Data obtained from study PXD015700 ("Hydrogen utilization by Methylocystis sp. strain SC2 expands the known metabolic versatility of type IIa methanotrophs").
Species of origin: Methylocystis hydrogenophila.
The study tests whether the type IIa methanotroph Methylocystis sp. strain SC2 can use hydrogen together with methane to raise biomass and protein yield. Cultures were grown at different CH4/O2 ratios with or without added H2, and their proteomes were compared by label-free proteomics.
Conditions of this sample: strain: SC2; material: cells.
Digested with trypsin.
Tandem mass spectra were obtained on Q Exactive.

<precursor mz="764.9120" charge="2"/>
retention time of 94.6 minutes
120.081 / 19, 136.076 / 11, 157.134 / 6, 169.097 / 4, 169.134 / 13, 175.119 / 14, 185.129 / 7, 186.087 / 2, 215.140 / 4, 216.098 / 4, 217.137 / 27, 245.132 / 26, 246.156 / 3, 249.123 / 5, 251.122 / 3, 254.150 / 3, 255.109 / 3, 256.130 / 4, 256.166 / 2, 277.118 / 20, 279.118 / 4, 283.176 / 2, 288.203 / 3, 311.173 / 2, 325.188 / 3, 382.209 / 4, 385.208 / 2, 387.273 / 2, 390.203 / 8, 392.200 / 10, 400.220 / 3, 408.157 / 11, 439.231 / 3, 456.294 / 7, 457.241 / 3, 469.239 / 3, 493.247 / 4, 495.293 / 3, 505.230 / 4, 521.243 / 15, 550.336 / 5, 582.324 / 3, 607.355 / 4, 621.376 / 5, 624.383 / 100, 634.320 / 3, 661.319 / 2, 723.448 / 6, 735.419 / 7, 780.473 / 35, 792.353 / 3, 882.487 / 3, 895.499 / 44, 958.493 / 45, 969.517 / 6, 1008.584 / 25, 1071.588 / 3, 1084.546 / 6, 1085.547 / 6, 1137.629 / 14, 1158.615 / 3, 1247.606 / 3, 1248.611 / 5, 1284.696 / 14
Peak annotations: 175.119 y1+ | 246.156 y2+ | 456.294 y4+ | 624.383 y6+ | 723.448 y7+ | 780.473 y8+ | 895.499 y9+ | 1008.584 y10+ | 1137.629 y11+ | 1284.696 y12+ | 245.132 b2+ | 392.200 b3+ | 521.243 b4+ | 607.355 y6-NH3+ | 217.137 a2+ | 493.247 a4+ | 157.134 internal IA-CO | 169.097 internal PA | 185.129 internal IA | 249.123 internal FE-CO | 251.122 internal MF-CO | 254.150 internal GVP | 277.118 internal FE | 279.118 internal MF | 325.188 internal GVPA | 385.208 internal IDGV | 390.203 internal FEI | 408.157 internal MFE | 505.230 internal FEID | 120.081 immonium F
Putative peptide: IMFEIDGVPAPIAR (0.99)
Chemical formula: C70H113N17O19S
Calculated mass: 1527.8119 Da
Mass error: -1.6 ppm
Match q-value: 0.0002
Protein match: Large ribosomal subunit protein uL16 (rplP, A0A3G8M7B5)
Location: 102-115
Precursor neutral mass: 1527.809 Da